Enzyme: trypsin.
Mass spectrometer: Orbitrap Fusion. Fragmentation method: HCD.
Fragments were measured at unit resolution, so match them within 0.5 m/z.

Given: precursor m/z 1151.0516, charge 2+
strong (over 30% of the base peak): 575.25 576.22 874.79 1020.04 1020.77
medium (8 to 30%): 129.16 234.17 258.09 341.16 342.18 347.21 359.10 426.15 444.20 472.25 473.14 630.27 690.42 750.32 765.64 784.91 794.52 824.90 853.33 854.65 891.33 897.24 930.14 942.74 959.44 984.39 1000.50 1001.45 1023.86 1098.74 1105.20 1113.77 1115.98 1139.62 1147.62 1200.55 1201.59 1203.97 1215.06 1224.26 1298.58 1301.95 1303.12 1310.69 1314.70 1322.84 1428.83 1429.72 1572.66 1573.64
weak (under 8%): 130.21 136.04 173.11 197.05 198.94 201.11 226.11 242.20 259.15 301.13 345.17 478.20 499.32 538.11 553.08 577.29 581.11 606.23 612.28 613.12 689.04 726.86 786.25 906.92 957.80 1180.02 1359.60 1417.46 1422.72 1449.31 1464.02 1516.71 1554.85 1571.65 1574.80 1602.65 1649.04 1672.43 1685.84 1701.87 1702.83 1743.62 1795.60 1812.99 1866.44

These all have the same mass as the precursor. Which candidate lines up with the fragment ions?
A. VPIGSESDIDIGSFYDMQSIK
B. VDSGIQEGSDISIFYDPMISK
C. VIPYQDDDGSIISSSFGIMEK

B, sequence VDSGIQEGSDISIFYDPMISK. Matched b and y fragment ions: 6 for A, 16 for B and 6 for C.

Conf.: firm
Fragment matches:
- 575.25: y5
- 576.22: y5+i
- 1000.50: y8
- 1200.55: y10
- 853.33: y7
- 1001.45: y8+i
- 1201.59: y10+i
- 444.20: a5
- 234.17: y2
- 341.16: b4-18
- 347.21: y3
- 690.42: y6
- 359.10: b4
- 472.25: b5
- 1572.66: y14
- 1428.83: y12
- 129.16: y1-18
- 786.25: b8
- 1701.87: y15
- 478.20: y4
- 136.04: Imm-Y
- 1702.83: y15+i
- 197.05: b2-18
- 1554.85: y14-18